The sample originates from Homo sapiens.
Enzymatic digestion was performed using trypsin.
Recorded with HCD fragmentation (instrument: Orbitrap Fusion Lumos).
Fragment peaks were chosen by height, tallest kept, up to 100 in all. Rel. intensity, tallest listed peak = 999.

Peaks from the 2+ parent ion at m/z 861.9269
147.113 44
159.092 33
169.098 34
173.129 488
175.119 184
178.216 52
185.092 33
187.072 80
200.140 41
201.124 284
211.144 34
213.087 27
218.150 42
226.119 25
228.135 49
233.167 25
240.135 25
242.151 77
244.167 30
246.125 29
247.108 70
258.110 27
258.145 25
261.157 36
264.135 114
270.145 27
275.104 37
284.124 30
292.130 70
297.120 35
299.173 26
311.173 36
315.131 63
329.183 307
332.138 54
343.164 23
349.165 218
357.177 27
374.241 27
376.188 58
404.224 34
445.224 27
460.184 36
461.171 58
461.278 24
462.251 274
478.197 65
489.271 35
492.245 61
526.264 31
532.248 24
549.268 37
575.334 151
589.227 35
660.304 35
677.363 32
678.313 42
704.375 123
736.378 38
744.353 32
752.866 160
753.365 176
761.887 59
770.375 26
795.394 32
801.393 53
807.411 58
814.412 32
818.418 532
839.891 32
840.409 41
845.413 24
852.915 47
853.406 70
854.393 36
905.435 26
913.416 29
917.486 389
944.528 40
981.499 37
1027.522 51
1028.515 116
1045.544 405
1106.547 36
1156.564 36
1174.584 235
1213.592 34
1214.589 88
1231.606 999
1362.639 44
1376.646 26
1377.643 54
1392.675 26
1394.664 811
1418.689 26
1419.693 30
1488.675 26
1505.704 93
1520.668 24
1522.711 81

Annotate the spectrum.
175.12,y1
349.17,y2
462.25,y3
575.33,y4
704.38,y5
818.42,y6
917.49,y7
1045.54,y8
1174.58,y9
1231.61,y10
1394.66,y11
1522.71,y12
201.12,b2
329.18,b3
492.25,b4
549.27,b5
678.31,b6
905.44,b8
332.14,y2-NH3
445.22,y3-NH3
801.39,y6-NH3
1027.52,y8-H2O
1028.52,y8-NH3
1156.56,y9-H2O
1213.59,y10-H2O
1214.59,y10-NH3
1376.65,y11-H2O
1377.64,y11-NH3
1505.70,y12-NH3
752.87,y12-H2O^2
753.37,y12-NH3^2
311.17,b3-H2O
532.25,b5-NH3
660.30,b6-H2O
173.13,a2
852.92,prec-H2O^2
853.41,prec-NH3^2
187.07,GE internal
200.14,QV-CO internal
228.14,QV internal
242.15,LQ internal
258.11,EQ internal
264.14,QY-CO internal
292.13,QY internal
297.12,GEQ-H2O internal
315.13,GEQ internal
357.18,EQV internal

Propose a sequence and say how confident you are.
#1 SLQYGEQVNEILC(pam)R (prob. 90%)

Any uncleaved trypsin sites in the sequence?
Missed sites: 0.